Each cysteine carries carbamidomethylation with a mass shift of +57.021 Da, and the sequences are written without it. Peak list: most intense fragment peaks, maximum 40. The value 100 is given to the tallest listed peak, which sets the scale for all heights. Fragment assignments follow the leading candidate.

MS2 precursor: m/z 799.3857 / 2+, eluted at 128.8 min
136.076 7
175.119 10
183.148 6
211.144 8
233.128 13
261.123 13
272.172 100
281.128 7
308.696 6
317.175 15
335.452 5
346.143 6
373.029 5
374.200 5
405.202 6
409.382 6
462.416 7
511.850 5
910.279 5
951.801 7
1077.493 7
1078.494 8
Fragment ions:
| m/z | ion |
|---|---|
| 175.119 | y(1) |
| 272.172 | y(2) |
| 1077.493 | y(9) |
| 261.123 | b(2) |
| 374.200 | b(3) |
| 233.128 | a(2) |
| 183.148 | int(PI-CO) |
| 211.144 | int(PI) |
| 136.076 | immonium Y |
| 1078.494 | y(9) iso1 |
Peptide candidates:
* YPIFAQQAYEDPR, 85%
* something else, 15%
Precursor error: -0.3 ppm; Backbone bonds with an ion: 5 of 12; Precursor neutral mass: 1596.757 Da

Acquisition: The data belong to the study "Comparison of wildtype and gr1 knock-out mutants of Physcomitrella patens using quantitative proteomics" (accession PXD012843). The analysed material came from Physcomitrium patens. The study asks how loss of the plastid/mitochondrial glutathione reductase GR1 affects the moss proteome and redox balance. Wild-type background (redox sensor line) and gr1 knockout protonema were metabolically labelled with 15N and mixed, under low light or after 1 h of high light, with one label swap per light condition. Sample conditions: material: protonema; treatment: low light; mixed genotypes: wild type background (plastid roGFP2 sensor line) and gr1 knockout. Digested with trypsin. Fragmentation was carried out by HCD, with Q Exactive as the instrument.